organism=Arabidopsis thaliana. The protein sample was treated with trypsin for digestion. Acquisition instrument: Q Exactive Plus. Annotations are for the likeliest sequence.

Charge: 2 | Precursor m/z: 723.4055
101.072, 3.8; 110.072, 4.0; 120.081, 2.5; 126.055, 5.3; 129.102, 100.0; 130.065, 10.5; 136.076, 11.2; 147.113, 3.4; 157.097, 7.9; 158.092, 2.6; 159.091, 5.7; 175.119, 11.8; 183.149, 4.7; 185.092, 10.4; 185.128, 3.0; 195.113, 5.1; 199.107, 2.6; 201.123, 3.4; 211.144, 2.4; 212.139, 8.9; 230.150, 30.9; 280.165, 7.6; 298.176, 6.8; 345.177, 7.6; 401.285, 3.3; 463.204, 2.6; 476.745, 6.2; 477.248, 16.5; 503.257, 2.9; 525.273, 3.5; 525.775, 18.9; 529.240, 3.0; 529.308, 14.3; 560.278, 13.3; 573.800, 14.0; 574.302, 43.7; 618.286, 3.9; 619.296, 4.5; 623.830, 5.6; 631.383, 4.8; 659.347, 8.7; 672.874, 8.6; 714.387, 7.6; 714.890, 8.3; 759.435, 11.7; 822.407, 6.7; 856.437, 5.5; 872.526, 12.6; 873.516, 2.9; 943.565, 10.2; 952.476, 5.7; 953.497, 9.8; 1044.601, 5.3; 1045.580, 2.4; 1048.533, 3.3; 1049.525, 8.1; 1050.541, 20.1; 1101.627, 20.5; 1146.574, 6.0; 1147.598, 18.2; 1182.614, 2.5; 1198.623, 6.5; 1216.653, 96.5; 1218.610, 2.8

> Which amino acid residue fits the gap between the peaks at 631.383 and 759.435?
Subtraction gives 128.052, which matches the residue mass of glutamine (Q) (128.059).

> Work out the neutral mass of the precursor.
It is 1444.796 Da, since (m/z − 1.00728) × 2 gives that value.

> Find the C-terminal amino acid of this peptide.
Arginine [R].

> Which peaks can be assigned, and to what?
Imm-Q = 101.072 | y1-NH3+ = 158.092 | y1+ = 175.119 | b2-H2O+ = 212.139 | b2+ = 230.150 | b3+ = 345.177 | y3+ = 401.285 | y5+ = 631.383 | y12++ = 672.874 | prec-H2O++ = 714.387 | prec-NH3++ = 714.890 | y6+ = 759.435 | y7+ = 872.526 | y8+ = 943.565 | y9+ = 1044.601 | y10+ = 1101.627 | y11-H2O+ = 1198.623 | y11+ = 1216.653

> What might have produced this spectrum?
1) TKN(+0.98)GTALQTELIR (90%)